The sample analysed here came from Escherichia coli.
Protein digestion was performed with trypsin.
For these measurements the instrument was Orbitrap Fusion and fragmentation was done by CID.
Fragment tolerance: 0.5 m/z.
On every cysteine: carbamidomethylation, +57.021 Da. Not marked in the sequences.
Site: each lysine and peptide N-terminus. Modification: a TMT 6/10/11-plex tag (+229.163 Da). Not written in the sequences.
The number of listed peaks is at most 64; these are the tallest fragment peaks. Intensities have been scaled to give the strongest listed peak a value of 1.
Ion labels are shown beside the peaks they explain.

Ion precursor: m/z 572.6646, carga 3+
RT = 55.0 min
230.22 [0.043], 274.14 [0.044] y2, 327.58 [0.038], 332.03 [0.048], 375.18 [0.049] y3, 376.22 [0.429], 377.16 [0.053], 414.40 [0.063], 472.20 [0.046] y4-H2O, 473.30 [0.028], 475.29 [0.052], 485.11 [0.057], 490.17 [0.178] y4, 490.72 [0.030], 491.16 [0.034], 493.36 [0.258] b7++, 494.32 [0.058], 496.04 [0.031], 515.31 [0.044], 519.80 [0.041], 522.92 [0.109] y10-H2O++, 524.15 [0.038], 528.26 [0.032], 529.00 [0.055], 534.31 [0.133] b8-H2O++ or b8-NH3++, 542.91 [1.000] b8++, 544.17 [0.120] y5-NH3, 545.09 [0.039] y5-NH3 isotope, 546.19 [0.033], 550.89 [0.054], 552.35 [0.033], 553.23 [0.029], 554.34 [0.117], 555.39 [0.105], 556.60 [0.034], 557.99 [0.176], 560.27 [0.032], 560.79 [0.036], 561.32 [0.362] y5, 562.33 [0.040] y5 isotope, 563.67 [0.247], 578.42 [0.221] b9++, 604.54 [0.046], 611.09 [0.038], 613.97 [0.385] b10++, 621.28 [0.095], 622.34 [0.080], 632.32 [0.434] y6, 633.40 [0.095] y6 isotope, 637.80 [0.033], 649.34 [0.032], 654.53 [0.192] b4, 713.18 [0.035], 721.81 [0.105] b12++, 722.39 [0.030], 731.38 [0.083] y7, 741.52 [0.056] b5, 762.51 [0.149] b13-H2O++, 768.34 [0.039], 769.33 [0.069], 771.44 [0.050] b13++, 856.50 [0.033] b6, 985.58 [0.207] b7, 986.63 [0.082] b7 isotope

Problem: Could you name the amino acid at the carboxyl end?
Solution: Arginine [R].

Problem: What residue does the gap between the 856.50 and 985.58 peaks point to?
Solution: The gap comes to 129.08. The residue that fits is glutamate (E), residue mass 129.04.

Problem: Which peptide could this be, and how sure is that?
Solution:
1) IIVVSDEVAADTVR: 0.99

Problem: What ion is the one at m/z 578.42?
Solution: For m/z 578.42, the assignment is b9++: the first 9 residues (IIVVSDEVA), charge 2+.

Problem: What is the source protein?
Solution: PTS system mannose-specific EIIAB component (manX, P69799), residues 191 to 204.

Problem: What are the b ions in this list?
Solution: b4, b5, b6, b7, b8, b9, b10, b12 and b13.